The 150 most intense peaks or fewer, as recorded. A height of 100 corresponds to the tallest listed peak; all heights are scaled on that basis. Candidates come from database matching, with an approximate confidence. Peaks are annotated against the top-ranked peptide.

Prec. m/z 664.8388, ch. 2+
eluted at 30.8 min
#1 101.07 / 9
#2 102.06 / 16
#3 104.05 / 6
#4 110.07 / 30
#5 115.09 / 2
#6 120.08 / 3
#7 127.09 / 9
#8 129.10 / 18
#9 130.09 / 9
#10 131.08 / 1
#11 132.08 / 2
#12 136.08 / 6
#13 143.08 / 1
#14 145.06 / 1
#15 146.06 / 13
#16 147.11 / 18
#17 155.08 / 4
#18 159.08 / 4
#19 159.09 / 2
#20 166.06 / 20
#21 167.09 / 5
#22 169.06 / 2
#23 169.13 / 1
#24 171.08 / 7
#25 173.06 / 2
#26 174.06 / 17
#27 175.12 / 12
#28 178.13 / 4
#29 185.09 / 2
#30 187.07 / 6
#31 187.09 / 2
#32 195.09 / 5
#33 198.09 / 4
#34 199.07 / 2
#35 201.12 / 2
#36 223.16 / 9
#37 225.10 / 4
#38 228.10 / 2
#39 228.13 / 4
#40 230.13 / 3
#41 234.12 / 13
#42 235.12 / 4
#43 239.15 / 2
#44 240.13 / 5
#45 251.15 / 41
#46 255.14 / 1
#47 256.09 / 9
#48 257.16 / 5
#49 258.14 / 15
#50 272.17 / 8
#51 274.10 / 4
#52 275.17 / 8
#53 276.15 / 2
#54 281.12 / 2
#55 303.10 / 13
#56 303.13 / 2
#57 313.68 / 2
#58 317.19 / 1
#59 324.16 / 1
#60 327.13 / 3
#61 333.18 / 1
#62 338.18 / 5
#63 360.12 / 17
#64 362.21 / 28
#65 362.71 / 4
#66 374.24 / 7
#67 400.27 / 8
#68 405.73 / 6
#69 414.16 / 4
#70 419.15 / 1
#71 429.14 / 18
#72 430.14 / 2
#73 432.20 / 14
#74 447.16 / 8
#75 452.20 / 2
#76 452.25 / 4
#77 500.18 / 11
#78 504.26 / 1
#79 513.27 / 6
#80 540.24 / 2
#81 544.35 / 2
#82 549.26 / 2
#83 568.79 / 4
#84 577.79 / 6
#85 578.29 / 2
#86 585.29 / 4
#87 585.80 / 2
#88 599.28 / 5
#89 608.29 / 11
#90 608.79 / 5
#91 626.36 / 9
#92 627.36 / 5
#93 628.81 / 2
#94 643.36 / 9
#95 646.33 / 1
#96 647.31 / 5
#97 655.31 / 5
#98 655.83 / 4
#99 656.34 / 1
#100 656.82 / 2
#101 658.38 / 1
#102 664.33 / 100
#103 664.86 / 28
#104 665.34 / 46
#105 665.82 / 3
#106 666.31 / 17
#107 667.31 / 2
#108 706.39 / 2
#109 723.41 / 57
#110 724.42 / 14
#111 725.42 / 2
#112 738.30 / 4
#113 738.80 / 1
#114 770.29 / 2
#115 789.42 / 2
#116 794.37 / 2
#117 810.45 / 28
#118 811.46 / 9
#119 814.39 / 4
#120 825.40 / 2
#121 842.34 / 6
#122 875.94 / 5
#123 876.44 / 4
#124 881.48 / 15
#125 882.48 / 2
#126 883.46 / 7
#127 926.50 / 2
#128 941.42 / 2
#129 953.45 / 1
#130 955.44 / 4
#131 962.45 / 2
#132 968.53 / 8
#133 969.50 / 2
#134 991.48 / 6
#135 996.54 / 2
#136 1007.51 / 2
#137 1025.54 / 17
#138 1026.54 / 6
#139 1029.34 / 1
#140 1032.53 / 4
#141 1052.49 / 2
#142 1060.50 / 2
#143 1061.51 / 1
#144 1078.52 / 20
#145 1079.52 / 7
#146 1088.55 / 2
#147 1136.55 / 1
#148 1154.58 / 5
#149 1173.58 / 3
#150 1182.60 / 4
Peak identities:
- 147.11: y1
- 275.17: y2
- 374.24: y3
- 544.35: y5
- 658.38: y6
- 789.42: y7
- 991.48: y9
- 1078.52: y10
- 608.29: y11^2+
- 251.15: b2
- 338.18: b3
- 540.24: b5
- 842.34: b8
- 955.44: b9
- 129.10: y1-H2O
- 130.09: y1-NH3
- 257.16: y2-H2O
- 258.14: y2-NH3
- 599.28: y11-H2O^2+
- 223.16: a2
- 655.83: precursor-H2O^2+
- 101.07: Imm-Q
- 104.05: Imm-M
- 110.07: Imm-H
- 608.79: y11^2+ 13C
- 1079.52: y10 13C
Best candidate: LHSSDMNGLVQK
Match confidence: 90%
Lower-ranked matches: n/a
Molecular formula: C55H93N17O19S | Theoretical neutral mass: 1327.6554 Da | Backbone bonds with an ion: 10 of 11 | Species: Homo sapiens | Precursor neutral mass: 1327.663 Da | Order not fixed by the main ion series: S4-D5

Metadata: The sample under study is from Homo sapiens. Frozen tumor tissue digested with trypsin; label-free nanoLC-MS/MS on Ultimate 3000 RSLC with EASY-Spray C18 50 cm column coupled to Q Exactive Plus, data-dependent top-15 HCD acquisition. The sample: material: tumor tissue; clinical group: papillary craniopharyngioma. Protease: trypsin. The peptide ions were fragmented by HCD; the mass spectrometer was Q Exactive Plus.